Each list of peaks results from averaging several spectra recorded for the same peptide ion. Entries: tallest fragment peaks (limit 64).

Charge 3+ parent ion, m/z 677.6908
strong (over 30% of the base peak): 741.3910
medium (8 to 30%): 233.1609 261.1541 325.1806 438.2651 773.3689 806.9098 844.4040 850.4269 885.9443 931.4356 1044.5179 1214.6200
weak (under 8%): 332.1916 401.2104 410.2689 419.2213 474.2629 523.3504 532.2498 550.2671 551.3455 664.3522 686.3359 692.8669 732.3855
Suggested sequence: FLASMPGLGILSASHDSTVK, very high
Mods: none; Chemical formula: C90H147N23O28S; Calculated mass: 2030.0507 Da; Intensity explained: 95%; Bond coverage: 12 of 19
Annotated peaks: y15^2+ (741.3910), y9 (931.4356), y10 (1044.5179), y18^2+ (885.9443), a2 (233.1609), y16^2+ (806.9098), y7 (773.3689), y12 (1214.6200), y8 (844.4040), int. PGLGI (438.2651), b2 (261.1541), y17^2+ (850.4269), int. PGLG (325.1806), y15-H2O^2+ (732.3855), y6 (686.3359), int. PGLGIL (551.3455), b4-H2O (401.2104), y14^2+ (692.8669), b3 (332.1916), b5 (550.2671), b4 (419.2213), y13^2+ (664.3522), b5-H2O (532.2498)

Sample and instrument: Sample species: Zea mays. Precursor fragmentation: CID.